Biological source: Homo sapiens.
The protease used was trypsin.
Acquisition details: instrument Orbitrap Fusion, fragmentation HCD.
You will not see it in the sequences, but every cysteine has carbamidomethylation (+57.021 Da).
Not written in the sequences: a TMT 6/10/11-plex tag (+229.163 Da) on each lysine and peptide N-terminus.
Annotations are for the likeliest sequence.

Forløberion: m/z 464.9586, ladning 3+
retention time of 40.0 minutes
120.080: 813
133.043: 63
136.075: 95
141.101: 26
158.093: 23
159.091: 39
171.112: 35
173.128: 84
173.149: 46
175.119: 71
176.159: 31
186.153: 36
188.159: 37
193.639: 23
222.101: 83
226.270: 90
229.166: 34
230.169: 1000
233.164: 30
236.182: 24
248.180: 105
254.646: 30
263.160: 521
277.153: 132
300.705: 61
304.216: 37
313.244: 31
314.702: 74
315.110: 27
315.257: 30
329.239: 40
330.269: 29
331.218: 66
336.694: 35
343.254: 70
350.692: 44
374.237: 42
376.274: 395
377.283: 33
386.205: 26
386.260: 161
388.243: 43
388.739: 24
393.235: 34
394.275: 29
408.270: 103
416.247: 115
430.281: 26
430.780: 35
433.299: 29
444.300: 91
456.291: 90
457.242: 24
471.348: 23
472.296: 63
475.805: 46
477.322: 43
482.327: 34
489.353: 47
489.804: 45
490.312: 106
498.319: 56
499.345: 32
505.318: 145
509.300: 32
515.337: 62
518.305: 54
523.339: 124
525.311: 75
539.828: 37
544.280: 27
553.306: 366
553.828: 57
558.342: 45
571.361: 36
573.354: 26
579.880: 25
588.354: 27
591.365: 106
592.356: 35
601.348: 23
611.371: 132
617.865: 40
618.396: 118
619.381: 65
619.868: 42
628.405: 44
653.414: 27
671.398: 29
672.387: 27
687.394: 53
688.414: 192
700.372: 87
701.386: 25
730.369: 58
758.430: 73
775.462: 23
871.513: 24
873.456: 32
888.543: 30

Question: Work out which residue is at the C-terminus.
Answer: K, that is, lysine.

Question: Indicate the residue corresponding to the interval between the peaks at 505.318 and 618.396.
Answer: Delta = 113.078; match: leucine or isoleucine (L/I) (residue mass 113.084).

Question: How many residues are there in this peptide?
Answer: 7 residues long.

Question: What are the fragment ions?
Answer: 376.274 y_1+ +K; 505.318 y_2+ +E; 618.396 y_3+ +I; 193.639 b_1++ +R; 628.405 b_3+ +LE; 314.702 b_3++; 775.462 b_4+ +F; 388.243 b_4++; 888.543 b_5+ +I; 509.300 b_6++ +E; 374.237 y_4-H2O++; 482.327 b_2-NH3+; 611.371 b_3-NH3+; 758.430 b_4-NH3+; 871.513 b_5-NH3+; 120.080 Imm-F; 230.169 intact tag

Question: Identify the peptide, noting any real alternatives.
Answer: RLEFIEK [95%]

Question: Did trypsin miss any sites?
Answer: Count: 1. Location: after R1.

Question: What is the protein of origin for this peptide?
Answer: Serine/threonine-protein kinase Nek1 (NEK1, Q96PY6), residues 367 to 373; number of other genes with the same peptide: 1.

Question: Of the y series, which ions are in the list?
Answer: y1, y2 and y3.